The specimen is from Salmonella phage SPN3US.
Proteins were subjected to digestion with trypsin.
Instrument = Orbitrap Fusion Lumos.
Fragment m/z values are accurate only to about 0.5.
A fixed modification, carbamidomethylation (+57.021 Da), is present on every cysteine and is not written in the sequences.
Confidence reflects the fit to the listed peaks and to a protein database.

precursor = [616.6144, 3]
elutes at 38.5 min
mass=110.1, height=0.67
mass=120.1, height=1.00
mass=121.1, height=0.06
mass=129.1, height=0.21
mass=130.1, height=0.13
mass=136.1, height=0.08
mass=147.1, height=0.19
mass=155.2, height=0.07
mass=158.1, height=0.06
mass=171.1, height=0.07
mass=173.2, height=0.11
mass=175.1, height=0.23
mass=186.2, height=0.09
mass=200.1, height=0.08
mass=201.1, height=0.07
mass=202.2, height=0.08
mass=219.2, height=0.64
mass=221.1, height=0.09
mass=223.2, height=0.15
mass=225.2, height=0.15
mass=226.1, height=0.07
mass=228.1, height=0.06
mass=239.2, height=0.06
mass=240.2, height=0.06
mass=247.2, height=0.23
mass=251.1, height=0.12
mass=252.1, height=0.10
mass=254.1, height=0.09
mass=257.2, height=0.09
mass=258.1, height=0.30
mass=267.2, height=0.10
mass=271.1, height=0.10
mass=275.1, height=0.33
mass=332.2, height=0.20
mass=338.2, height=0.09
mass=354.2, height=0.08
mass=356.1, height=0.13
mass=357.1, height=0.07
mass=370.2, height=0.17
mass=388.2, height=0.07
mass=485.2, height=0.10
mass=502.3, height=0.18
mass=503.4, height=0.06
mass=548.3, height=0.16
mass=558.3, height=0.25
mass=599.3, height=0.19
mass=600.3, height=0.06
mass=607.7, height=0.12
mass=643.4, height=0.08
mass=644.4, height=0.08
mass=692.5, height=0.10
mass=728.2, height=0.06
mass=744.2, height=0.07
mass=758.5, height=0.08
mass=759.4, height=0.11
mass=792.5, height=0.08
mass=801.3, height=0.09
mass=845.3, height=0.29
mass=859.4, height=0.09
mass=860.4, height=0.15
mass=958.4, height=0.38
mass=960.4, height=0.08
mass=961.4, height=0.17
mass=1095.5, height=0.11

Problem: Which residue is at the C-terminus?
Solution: Residue: lysine (K).

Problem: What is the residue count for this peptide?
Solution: The peptide is 16 residues long.

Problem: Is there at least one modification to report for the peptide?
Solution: No.

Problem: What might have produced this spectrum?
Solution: FVMSHEEENQDGLGQK, 99%

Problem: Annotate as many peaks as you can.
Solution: 147.1 (y1) | 275.1 (y2) | 332.2 (y3) | 223.2 (y4++) | 502.3 (y5) | 859.4 (y8) | 692.5 (y12++) | 801.3 (y14++) | 247.2 (b2) | 860.4 (b7) | 129.1 (y1-H2O) | 257.2 (y2-H2O) | 258.1 (y2-NH3) | 599.3 (y6-H2O) | 219.2 (a2) | 607.7 (b10-NH3++ or b10-H2O++) | 110.1 (imm H) | 120.1 (imm F) | 503.4 (y5 isotope)

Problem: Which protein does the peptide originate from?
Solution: Uncharacterized protein (SPN3US_0070, G5DEG3), residues 182 to 197.

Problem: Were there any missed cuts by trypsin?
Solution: No missed cleavages.

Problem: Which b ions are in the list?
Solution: b2 and b7.

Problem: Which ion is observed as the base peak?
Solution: The ion imm F accounts for m/z 120.1: the immonium ion of phenylalanine.